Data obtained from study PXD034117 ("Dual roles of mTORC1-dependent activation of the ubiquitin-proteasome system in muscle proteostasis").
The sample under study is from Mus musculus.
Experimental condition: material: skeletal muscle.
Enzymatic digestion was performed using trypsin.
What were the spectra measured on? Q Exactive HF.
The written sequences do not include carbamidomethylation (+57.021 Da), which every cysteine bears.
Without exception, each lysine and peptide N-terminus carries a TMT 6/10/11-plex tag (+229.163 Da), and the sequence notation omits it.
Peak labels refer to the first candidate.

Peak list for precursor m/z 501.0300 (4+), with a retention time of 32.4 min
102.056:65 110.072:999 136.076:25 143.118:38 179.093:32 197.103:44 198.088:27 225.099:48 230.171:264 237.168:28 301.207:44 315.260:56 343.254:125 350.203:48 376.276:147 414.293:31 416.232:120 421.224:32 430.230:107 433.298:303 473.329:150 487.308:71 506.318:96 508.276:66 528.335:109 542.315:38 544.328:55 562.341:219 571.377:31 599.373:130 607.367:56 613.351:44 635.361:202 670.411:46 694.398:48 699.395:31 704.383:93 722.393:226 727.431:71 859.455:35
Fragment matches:
y1: 376.276
y2: 433.298
y3: 562.341
y4: 699.395
y4(2+): 350.203
b1: 343.254
b2: 506.318
b3: 635.361
b4: 722.393
b5: 859.455
b5(2+): 430.230
b7(2+): 508.276
y3-H2O: 544.328
b4-H2O: 704.383
b5-H2O(2+): 421.224
a1: 315.260
a3: 607.367
a4: 694.398
internal SH-CO: 197.103
internal SH: 225.099
imm E: 102.056
imm H: 110.072
imm Y: 136.076
tag ion: 230.171
Match: IYESHVGISSHEGK, 99%
Elemental formula: C83[13C]8H143N21[15N]2O27 | Share of listed intensity explained: 77% | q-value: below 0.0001 | Precursor neutral mass: 2000.091 Da